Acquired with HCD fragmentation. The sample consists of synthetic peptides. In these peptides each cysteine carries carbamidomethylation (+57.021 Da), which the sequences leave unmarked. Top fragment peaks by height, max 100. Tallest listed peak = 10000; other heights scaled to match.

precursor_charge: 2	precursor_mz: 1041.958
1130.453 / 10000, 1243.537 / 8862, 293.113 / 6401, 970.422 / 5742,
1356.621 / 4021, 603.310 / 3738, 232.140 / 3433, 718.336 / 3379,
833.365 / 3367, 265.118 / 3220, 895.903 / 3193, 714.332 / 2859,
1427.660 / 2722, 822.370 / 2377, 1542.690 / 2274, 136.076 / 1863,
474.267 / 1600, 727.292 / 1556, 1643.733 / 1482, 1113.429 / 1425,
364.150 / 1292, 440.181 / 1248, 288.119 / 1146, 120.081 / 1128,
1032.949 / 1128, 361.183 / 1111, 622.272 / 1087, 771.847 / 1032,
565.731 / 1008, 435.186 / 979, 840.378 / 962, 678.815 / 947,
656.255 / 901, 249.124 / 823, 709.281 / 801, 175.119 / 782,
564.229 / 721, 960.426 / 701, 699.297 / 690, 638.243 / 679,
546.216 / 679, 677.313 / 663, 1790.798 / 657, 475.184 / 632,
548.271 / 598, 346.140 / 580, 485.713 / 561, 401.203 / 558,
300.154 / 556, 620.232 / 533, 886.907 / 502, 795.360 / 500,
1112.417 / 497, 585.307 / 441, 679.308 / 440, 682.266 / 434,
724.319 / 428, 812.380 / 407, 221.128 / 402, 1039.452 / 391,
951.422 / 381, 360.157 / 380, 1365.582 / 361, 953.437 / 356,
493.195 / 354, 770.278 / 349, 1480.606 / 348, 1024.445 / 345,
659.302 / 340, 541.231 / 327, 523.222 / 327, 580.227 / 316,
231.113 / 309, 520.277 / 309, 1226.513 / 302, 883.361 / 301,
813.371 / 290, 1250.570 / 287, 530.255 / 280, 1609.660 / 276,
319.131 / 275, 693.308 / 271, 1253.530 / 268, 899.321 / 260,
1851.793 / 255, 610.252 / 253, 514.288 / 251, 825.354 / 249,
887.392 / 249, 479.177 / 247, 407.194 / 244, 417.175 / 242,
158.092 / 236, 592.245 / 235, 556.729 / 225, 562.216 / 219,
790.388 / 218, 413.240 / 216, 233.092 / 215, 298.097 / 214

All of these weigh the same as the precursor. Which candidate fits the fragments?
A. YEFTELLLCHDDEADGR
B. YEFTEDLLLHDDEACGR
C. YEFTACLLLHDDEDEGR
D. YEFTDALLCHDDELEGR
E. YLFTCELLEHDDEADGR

D = YEFTDALLCHDDELEGR.

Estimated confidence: very strong
Assigned peaks: y9 at 1130.453, y10 at 1243.537, b2 at 293.113, y8 at 970.422, y11 at 1356.621, y5 at 603.310, y2 at 232.140, y6 at 718.336, y7 at 833.365, a2 at 265.118, y15 2+ at 895.903, y12 2+ at 714.332, y12 at 1427.660, y14 2+ at 822.370, y13 at 1542.690, imm. Y at 136.076, y4 at 474.267, b6 at 727.292, y14 at 1643.733, y9-NH3 at 1113.429, internal FTD at 364.150, b3 at 440.181, internal TDA at 288.119, imm. F at 120.081, prec-H2O 2+ at 1032.949, y3 at 361.183, y10 2+ at 622.272, y13 2+ at 771.847, y9 2+ at 565.731, internal FTDA at 435.186, b7 at 840.378, y11 2+ at 678.815, b5 at 656.255, internal FT at 249.124, b6-H2O at 709.281, y1 at 175.119, y16 2+ at 960.426, a6 at 699.297, b5-H2O at 638.243, y15 at 1790.798, internal FTD-H2O at 346.140, y8 2+ at 485.713, internal TDAL at 401.203, internal DAL at 300.154, y15-H2O 2+ at 886.907, a7 at 812.380, internal FT-CO at 221.128, y16-H2O 2+ at 951.422, b11 at 1365.582, internal EFTD at 493.195, b12 at 1480.606, b4 at 541.231, b4-H2O at 523.222, internal FT-H2O at 231.113, y10-NH3 at 1226.513, y14-H2O 2+ at 813.371, b13 at 1609.660, y15-NH3 2+ at 887.392, y1-NH3 at 158.092, y9-H2O 2+ at 556.729, internal DALL at 413.240, internal CH at 298.097